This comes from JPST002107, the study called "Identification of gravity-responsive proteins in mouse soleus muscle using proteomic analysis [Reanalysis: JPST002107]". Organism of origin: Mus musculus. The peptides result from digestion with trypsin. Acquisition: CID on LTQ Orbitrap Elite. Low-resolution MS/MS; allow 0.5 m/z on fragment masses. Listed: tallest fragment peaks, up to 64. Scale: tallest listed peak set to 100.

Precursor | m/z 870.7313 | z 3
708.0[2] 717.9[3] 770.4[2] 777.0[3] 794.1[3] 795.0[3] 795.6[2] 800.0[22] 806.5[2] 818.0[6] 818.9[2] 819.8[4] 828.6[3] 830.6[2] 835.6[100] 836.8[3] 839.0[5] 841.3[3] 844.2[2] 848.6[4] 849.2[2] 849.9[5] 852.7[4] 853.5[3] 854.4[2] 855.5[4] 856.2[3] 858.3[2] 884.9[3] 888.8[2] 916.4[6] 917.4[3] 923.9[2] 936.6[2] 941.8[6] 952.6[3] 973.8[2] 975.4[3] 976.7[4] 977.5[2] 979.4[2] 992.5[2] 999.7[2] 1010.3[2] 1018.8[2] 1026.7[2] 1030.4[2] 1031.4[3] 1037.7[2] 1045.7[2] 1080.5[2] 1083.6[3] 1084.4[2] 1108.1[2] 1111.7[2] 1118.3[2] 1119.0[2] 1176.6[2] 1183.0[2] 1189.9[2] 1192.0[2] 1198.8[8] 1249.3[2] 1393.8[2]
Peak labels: 1198.8 -> y19(2+), 1249.3 -> y20(2+), 835.6 -> b7
Peptide: ITDDM[Oxidation]DQVELKEFNPNEQSWR - 99%
Modified residues: oxidation on M5 | Elemental formula: C111H168N30O41S | Monoisotopic mass: 2609.1704 Da | Mass error: +0.6 ppm | Bond coverage: 3 of 20 | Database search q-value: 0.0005 | From protein: DnaJ homolog subfamily A member 4 (Dnaja4, Q9JMC3) | Protein's organism: Mus musculus | Measured neutral mass: 2609.172 Da | Order not fixed by the main ion series: D3-Q7, V8-R21